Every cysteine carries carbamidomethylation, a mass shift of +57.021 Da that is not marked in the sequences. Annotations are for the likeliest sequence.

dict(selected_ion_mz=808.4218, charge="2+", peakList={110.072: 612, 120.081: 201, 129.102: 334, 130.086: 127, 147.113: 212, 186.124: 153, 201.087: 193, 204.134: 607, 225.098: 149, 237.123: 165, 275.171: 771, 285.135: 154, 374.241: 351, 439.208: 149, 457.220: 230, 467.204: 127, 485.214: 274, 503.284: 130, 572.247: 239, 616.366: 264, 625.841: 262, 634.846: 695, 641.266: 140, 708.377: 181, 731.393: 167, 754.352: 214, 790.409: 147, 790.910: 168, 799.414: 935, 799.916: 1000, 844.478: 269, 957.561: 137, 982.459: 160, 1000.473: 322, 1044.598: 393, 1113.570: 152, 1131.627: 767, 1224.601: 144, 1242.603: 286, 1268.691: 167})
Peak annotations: 147.113 is y1+; 204.134 is y2+; 275.171 is y3+; 374.241 is y4+; 503.284 is y5+; 616.366 is y6+; 731.393 is y7+; 844.478 is y8+; 957.561 is y9+; 1044.598 is y10+; 1131.627 is y11+; 1268.691 is y12+; 634.846 is y12++; 708.377 is y13++; 201.087 is b2+; 485.214 is b4+; 572.247 is b5+; 1000.473 is b9+; 1242.603 is b11+; 129.102 is y1-H2O+; 130.086 is y1-NH3+; 186.124 is y2-H2O+; 625.841 is y12-H2O++; 467.204 is b4-H2O+; 641.266 is b6-H2O+; 754.352 is b7-H2O+; 982.459 is b9-H2O+; 1224.601 is b11-H2O+; 457.220 is a4+; 799.414 is parent-H2O++; 225.098 is HS internal; 285.135 is FH internal; 110.072 is immonium H; 120.081 is immonium F; 799.916 is parent-H2O++ M+1
Candidate peptides:
  EAFHSSILDLEVAGK | 0.99
Modifications: none
Formula: C72H114N18O24
Theoretical neutral mass: 1614.8253 Da
Protein match: Large ribosomal subunit protein bL25 (rplY, Q2T1B8)
Residues: 57-71
Organism: Burkholderia thailandensis
Stretches of unproven order: E1-A2

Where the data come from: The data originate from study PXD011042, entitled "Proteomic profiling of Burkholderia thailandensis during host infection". The study's record names Homo sapiens and Burkholderia thailandensis. Click reaction with biotin-alkyne and streptavidin enrichment; short SDS-PAGE lane cut into 10 bands, in-gel trypsin digestion; nanoLC C18 coupled to Q Exactive, data-dependent top-15, label-free spectral counting. Experimental condition: extract: total lysate (input); fraction: gel band 9. The protease here was trypsin. Source instrument: Q Exactive.